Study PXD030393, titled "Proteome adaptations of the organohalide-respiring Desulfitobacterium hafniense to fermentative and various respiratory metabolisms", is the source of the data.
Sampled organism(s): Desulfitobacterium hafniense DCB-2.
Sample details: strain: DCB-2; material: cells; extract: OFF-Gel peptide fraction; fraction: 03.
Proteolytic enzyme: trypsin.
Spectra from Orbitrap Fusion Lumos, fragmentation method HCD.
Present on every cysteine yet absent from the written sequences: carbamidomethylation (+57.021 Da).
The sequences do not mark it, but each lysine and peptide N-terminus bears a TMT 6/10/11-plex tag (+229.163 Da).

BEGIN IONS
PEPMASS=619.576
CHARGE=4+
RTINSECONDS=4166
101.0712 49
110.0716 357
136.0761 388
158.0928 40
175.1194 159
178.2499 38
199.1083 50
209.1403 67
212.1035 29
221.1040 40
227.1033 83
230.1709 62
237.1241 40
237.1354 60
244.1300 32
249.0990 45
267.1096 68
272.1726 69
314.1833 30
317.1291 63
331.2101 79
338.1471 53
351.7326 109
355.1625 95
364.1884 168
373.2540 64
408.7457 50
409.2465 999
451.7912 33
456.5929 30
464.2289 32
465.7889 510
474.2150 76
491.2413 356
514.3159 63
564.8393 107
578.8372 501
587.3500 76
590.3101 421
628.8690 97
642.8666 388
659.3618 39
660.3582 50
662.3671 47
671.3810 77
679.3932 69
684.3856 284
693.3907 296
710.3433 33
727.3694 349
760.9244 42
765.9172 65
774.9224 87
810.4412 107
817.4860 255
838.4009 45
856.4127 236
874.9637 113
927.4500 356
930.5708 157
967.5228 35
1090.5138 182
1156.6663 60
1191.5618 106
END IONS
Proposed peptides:
1. KDDIPEQTYAEHVCGVR - confident, 99%
PTMs: only the fixed ones
Molecular formula: C101[13C]8H173N27[15N]2O34S
Taxon: Desulfitobacterium hafniense
Observed mass: 2474.275 Da
What each peak is:
101.0712,immonium Q
110.0716,immonium H
136.0761,immonium Y
158.0928,y1-NH3
175.1194,y1
199.1083,internal PE-CO
209.1403,internal HV-CO
227.1033,internal PE
230.1709,intact tag
237.1354,internal HV
249.0990,internal EH-H2O
267.1096,internal EH
314.1833,y3-NH3
317.1291,internal VCG
331.2101,y3
338.1471,internal AEH
351.7326,b2 2+
355.1625,internal PEQ
364.1884,y6 2+
409.2465,b3 2+
464.2289,y8 2+
465.7889,b4 2+
474.2150,y4-NH3
491.2413,y4
514.3159,b5 2+
578.8372,b6 2+
590.3101,y5
642.8666,b7 2+
684.3856,b8-H2O 2+
693.3907,b8 2+
710.3433,y6-NH3
727.3694,y6
765.9172,b9-H2O 2+
774.9224,b9 2+
810.4412,b10 2+
817.4860,b3
838.4009,y7-H2O
856.4127,y7
874.9637,b11 2+
927.4500,y8
930.5708,b4
1090.5138,y9
1156.6663,b6
1191.5618,y10